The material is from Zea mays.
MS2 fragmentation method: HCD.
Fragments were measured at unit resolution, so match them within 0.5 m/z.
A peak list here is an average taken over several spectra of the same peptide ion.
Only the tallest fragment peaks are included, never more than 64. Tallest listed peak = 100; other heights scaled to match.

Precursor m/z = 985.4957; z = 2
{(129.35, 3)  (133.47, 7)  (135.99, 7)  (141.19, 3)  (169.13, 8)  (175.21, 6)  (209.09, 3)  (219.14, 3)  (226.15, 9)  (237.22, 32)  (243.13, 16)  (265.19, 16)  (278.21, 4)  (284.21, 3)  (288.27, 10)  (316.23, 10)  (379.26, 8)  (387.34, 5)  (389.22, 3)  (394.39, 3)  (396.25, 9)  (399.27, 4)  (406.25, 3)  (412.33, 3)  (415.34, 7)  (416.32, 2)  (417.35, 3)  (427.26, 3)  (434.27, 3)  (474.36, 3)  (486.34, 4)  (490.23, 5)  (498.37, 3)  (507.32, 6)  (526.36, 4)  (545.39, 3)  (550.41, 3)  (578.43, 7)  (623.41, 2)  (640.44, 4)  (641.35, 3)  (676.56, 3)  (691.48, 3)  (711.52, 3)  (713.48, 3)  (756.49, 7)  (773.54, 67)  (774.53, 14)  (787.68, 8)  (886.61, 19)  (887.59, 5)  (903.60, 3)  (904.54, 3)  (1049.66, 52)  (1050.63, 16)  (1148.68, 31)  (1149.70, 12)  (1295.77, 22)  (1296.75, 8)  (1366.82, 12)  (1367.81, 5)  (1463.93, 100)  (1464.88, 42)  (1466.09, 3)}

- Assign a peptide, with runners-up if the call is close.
  TYNQPAFVYIPMAGELR (confidence 99%)

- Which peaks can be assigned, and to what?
  175.21 -> y1, 237.22 -> a2, 265.19 -> b2, 288.27 -> y2, 379.26 -> b3, 399.27 -> y3-H2O, 417.35 -> y3, 474.36 -> y4, 490.23 -> b4-NH3, 507.32 -> b4, 545.39 -> y5, 676.56 -> y6, 756.49 -> y7-NH3, 773.54 -> y7, 774.53 -> y7 iso1, 787.68 -> y14-H2O^2+, 886.61 -> y8, 887.59 -> y8 iso1, 903.60 -> b8-H2O, 1049.66 -> y9, 1050.63 -> y9 iso1, 1148.68 -> y10, 1149.70 -> y10 iso1, 1295.77 -> y11, 1296.75 -> y11 iso1, 1366.82 -> y12, 1367.81 -> y12 iso1, 1463.93 -> y13, 1464.88 -> y13 iso1